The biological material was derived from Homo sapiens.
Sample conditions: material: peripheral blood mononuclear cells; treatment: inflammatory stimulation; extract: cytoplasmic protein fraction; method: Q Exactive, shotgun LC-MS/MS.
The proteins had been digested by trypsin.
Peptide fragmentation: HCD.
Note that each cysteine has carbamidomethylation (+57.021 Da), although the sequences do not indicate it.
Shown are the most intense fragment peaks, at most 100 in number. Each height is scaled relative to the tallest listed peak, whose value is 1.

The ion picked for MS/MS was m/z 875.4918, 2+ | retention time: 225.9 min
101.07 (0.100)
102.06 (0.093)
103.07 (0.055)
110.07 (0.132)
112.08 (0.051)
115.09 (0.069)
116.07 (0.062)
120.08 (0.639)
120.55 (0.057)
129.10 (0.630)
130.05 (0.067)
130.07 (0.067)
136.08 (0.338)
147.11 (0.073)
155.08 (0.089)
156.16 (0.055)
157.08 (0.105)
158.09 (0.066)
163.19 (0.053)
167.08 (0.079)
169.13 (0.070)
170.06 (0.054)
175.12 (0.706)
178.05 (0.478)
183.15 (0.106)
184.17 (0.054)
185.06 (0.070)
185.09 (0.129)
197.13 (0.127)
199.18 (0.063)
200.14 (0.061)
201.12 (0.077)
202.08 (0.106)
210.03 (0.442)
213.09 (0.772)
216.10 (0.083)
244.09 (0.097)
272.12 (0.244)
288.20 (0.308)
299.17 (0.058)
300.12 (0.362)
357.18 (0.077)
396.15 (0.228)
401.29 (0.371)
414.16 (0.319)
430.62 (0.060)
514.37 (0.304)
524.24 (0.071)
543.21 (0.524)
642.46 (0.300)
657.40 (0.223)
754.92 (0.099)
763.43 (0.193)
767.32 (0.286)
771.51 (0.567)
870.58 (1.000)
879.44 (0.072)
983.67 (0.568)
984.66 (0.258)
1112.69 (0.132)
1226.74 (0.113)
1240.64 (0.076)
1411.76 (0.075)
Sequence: (pyro)-QLPDSNEIVEKLLLR (prob. 99%)
Mods: cyclisation to pyroglutamate on the N-terminus
Monoisotopic mass: 1748.9672 Da
Precursor error: +1.0 ppm
Share of listed intensity explained: 62%
Bond coverage: 12 of 14
Taxon: Homo sapiens
Observed mass: 1748.969 Da
Peak assignments: y1 175.12, y2 288.20, y3 401.29, y4 514.37, y5 642.46, y6 771.51, y7 870.58, y8 983.67, y9 1112.69, y10 1226.74, y11^2 657.40, y13^2 763.43, b5 524.24, b7 767.32, y1-NH3 158.09, y12-NH3 1411.76, y13-NH3^2 754.92, a2 197.13, internal PD-CO 185.09, internal SN 202.08, internal PD 213.09, internal NE-CO 216.10, internal NE 244.09, internal PDS 300.12, internal NEI 357.18, internal PDSN 414.16, internal PDSNE 543.21, imm(Q) 101.07, imm(E) 102.06